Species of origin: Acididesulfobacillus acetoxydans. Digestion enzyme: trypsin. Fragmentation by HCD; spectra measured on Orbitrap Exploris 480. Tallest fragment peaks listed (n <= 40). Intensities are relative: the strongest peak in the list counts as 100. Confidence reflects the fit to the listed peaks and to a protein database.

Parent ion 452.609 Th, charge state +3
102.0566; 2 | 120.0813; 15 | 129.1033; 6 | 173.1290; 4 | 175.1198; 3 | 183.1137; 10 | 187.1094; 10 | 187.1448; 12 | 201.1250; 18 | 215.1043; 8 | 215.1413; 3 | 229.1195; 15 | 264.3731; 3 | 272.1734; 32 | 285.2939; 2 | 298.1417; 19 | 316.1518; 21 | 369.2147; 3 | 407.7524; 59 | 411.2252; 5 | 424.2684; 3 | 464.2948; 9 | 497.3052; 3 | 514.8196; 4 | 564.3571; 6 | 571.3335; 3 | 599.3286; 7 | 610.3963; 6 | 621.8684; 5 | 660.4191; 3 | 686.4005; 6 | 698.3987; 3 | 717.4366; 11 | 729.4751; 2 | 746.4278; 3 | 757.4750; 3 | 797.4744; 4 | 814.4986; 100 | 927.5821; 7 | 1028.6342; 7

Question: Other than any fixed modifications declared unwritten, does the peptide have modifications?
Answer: Modifications to report: none.

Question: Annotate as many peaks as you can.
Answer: [(120.08, "imm F"), (129.10, "y1-H2O"), (187.11, "DV-CO internal"), (187.14, "TL-CO internal"), (201.13, "a2"), (215.10, "DV internal"), (215.14, "TL internal"), (229.12, "b2"), (298.14, "DVT-H2O internal"), (316.15, "DVT internal"), (369.21, "TLPG internal"), (407.75, "y7^2+"), (411.23, "b4-H2O"), (424.27, "PGLR internal"), (464.29, "y8^2+"), (514.82, "y9^2+"), (564.36, "y10^2+"), (621.87, "y11^2+"), (660.42, "y5"), (797.47, "y7-NH3"), (814.50, "y7"), (927.58, "y8"), (1028.63, "y9")]

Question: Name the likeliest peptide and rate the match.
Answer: IDVTLPGLRFPK - very high, 99%

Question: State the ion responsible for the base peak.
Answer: Peak m/z 814.4986 -> y7: the last 7 residues (PGLRFPK), charge 1+.

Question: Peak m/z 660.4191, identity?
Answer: Assignment for m/z 660.4191: y5, i.e. the last 5 residues (LRFPK), charge 1+.